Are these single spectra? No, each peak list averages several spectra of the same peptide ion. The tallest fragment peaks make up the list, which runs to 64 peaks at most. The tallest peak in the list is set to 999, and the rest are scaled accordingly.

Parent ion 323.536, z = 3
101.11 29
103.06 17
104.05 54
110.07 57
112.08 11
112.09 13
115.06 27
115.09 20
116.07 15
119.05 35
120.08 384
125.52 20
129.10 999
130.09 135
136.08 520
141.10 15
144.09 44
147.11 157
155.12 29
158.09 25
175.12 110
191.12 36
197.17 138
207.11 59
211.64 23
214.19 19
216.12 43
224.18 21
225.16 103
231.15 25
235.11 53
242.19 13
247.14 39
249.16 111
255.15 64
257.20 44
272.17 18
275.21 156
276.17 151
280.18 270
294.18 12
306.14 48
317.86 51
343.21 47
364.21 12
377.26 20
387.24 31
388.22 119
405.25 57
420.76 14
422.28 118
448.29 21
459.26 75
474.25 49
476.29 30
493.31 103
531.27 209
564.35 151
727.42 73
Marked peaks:
| m/z | ion |
|---|---|
| 147.11 | y1 +K |
| 275.21 | y2 +K |
| 422.28 | y3 +F |
| 211.64 | y3++ |
| 493.31 | y4 +A |
| 564.35 | y5 +A |
| 727.42 | y6 +Y |
| 364.21 | y6++ |
| 420.76 | y7++ +I |
| 242.19 | b2 +KI |
| 405.25 | b3 +Y |
| 476.29 | b4 +A |
| 129.10 | y1-H2O |
| 130.09 | y1-NH3 |
| 257.20 | y2-H2O |
| 224.18 | b2-H2O |
| 225.16 | b2-NH3 |
| 387.24 | b3-H2O |
| 388.22 | b3-NH3 |
| 459.26 | b4-NH3 |
| 101.11 | a1 |
| 214.19 | a2 |
| 377.26 | a3 |
| 448.29 | a4 |
| 317.86 | precursor-NH3+++ |
| 207.11 | int YA-CO |
| 235.11 | int YA |
| 276.17 | int FK |
| 306.14 | int YAA |
| 120.08 | imm. F |
| 136.08 | imm. Y |
Best candidate: KIYAAFKK
Assignment confidence: near certain
Other contenders: -
Chemical formula: C48H77N11O10
Calculated mass: 967.5855 Da
Share of listed intensity explained: 71%
Cleavages seen: 7 of 7
Species: Escherichia coli
Order not fixed by the main ion series: none

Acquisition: The biological material was derived from Escherichia coli. Fragmentation type: HCD.